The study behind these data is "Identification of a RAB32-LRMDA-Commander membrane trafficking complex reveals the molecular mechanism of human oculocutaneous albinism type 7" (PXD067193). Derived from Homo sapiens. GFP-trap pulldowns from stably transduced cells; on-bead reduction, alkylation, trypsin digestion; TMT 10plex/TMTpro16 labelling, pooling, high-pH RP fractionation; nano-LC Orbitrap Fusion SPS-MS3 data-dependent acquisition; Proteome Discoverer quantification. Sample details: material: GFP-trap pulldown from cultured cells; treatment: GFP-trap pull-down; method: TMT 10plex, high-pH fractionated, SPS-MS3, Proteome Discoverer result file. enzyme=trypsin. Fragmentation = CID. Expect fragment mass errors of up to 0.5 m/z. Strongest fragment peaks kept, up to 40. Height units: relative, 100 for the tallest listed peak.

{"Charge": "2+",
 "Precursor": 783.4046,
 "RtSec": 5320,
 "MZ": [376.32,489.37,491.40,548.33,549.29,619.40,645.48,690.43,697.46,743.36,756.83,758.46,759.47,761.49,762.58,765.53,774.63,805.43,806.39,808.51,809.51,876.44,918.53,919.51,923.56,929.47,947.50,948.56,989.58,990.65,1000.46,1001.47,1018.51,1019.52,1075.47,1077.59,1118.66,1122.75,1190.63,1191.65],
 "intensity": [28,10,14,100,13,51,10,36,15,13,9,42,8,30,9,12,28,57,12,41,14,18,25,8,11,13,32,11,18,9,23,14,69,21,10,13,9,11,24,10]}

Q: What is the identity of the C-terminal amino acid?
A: Lysine, i.e. K.

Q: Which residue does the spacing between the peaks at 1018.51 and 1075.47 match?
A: Subtraction gives 56.96, which matches the residue mass of glycine (G) (57.02).

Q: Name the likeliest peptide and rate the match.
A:
1) TAFQEALDAAGDK(tmt) | confident, 99%

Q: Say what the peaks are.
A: {"y1": 376.32, "y2": 491.40, "y3": 548.33, "y4": 619.40, "y5": 690.43, "y11^2+": 697.46, "b7-H2O": 743.36, "b7": 761.49, "b7 13C": 762.58, "p-H2O^2+": 774.63, "y6": 805.43, "y6 13C": 806.39, "b8": 876.44, "y7": 918.53, "y7 13C": 919.51, "b9-H2O": 929.47, "b9": 947.50, "b9 13C": 948.56, "y8": 989.58, "y8 13C": 990.65, "b10-H2O": 1000.46, "b10": 1018.51, "b10 13C": 1019.52, "b11": 1075.47, "y9": 1118.66, "b12": 1190.63, "b12 13C": 1191.65}

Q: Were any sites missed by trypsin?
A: Zero missed sites.

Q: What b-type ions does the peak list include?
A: b7, b8, b9, b10, b11 and b12.

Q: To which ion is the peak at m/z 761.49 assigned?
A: The ion observed at m/z 761.49 is b7. It represents the first 7 residues (TAFQEAL), charge 1+.

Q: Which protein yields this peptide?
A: Thioredoxin (TXN, P10599), residues 9 to 21.